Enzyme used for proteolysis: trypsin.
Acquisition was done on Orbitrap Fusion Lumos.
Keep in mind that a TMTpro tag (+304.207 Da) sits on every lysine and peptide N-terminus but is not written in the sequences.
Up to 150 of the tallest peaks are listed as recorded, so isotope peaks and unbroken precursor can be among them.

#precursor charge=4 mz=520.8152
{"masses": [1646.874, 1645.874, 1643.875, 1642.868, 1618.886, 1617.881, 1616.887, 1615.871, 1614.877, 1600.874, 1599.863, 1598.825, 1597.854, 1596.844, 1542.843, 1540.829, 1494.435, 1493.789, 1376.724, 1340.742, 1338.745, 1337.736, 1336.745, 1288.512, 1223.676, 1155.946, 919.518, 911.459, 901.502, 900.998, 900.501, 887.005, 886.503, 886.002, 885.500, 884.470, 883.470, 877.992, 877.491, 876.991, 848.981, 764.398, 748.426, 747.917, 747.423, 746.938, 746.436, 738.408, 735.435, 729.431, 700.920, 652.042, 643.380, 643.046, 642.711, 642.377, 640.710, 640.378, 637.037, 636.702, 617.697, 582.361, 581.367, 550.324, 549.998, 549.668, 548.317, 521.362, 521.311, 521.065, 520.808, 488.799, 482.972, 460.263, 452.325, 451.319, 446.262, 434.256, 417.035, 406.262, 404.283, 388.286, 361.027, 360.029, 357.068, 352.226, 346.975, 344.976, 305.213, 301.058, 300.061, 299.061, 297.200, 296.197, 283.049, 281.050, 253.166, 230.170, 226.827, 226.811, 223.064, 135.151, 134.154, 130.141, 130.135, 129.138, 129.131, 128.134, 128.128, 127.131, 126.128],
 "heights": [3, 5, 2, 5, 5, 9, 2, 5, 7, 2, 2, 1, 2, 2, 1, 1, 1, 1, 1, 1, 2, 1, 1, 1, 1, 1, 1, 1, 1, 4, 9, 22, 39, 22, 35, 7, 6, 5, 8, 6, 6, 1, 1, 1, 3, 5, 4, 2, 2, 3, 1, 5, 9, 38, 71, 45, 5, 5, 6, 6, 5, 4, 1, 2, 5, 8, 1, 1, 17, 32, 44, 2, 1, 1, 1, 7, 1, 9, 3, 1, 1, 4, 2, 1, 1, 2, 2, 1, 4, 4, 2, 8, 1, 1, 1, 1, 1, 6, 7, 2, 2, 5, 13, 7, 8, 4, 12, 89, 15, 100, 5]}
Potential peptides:
1) ELRSEKFMK (probable)
Calculated monoisotopic mass: 2079.2332 Da | Share of listed intensity explained: 34% | Residues whose order the peaks leave open: L2-R3, S4-E5
Peak labels:
  126.128 reporter ion
  127.131 reporter ion
  128.128 reporter ion
  128.134 reporter ion
  129.131 reporter ion
  129.138 reporter ion
  130.135 reporter ion
  130.141 reporter ion
  134.154 reporter ion
  135.151 reporter ion
  305.213 tag ion
  352.226 b3^2+
  406.262 a1
  434.256 b1
  451.319 y1
  452.325 y1 iso1
  460.263 b5^2+
  549.668 y8^3+
  549.998 y8^3+ iso1
  581.367 y4^2+
  582.361 y2
  729.431 y3
  919.518 b5